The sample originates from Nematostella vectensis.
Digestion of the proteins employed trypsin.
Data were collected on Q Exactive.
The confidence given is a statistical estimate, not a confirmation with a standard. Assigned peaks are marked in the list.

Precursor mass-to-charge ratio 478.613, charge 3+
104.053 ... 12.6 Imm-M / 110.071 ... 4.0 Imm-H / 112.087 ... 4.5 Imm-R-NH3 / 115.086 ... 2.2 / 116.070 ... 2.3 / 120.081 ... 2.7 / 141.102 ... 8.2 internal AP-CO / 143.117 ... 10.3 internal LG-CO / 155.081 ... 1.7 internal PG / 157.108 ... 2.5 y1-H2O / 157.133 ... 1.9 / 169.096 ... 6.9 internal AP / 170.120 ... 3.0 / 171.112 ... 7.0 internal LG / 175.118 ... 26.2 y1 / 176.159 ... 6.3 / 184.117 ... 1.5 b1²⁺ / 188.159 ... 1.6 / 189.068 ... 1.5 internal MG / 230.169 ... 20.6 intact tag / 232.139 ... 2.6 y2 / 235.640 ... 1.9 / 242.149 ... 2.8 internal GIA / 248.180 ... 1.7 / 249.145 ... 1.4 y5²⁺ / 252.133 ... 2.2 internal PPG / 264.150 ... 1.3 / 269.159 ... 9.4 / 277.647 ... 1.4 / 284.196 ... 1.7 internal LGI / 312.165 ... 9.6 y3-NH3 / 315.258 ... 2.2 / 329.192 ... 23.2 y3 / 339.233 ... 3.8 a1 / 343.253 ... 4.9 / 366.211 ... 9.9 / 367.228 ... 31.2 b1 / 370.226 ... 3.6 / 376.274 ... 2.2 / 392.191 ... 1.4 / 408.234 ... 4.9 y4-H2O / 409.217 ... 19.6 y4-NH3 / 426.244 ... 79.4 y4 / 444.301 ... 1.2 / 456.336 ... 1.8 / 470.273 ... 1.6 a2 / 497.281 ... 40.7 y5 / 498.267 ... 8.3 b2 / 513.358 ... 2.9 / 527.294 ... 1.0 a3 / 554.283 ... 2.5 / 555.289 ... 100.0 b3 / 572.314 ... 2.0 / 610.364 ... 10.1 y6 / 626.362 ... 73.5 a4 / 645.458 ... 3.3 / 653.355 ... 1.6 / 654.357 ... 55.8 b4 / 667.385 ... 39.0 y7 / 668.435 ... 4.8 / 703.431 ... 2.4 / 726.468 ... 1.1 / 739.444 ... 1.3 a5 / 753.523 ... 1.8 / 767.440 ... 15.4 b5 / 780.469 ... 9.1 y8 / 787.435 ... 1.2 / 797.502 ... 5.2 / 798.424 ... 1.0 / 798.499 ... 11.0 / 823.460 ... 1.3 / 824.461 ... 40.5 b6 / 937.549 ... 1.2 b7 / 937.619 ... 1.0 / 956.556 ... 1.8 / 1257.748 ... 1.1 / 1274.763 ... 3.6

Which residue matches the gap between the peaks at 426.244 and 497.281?
The interval measures 71.037 and matches alanine (A), residue mass 71.037.

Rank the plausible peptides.
[TMT6plex]-HMGVLGIAPPGR - 99%

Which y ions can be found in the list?
y1, y2, y3, y4, y5, y6, y7 and y8.

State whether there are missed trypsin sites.
Count: 0.

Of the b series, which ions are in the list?
b1, b2, b3, b4, b5, b6 and b7.